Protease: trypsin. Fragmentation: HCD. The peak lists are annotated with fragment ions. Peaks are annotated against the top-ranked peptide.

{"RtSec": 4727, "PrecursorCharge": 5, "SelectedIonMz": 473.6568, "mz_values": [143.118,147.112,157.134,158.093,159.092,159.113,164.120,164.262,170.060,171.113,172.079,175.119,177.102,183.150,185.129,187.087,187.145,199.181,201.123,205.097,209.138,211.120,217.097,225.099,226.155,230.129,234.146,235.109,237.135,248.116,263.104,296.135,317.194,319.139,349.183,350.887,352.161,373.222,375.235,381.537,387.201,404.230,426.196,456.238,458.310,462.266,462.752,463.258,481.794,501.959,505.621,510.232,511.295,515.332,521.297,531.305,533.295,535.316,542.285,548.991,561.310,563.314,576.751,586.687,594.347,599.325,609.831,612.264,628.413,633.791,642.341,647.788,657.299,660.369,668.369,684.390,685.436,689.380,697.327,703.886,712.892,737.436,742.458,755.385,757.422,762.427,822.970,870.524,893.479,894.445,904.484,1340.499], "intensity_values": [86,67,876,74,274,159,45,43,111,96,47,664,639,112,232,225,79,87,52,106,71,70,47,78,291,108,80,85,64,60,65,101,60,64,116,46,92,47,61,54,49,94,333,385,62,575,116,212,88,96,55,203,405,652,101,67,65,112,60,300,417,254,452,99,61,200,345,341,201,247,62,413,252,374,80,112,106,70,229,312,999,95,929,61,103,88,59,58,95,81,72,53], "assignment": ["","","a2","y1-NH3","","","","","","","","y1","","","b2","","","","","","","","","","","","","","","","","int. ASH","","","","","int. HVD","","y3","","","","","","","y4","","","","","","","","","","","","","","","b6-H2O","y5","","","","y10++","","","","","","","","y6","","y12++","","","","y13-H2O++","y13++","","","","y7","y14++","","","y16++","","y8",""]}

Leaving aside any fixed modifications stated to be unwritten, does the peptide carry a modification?
Modifications to report: none.

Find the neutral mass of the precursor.
In daltons, 2363.248, from (m/z − 1.00728) × 5.

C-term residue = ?
R, that is, arginine.

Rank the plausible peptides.
* ALASHVDFVGGLHRFPPTSSLR - 0.99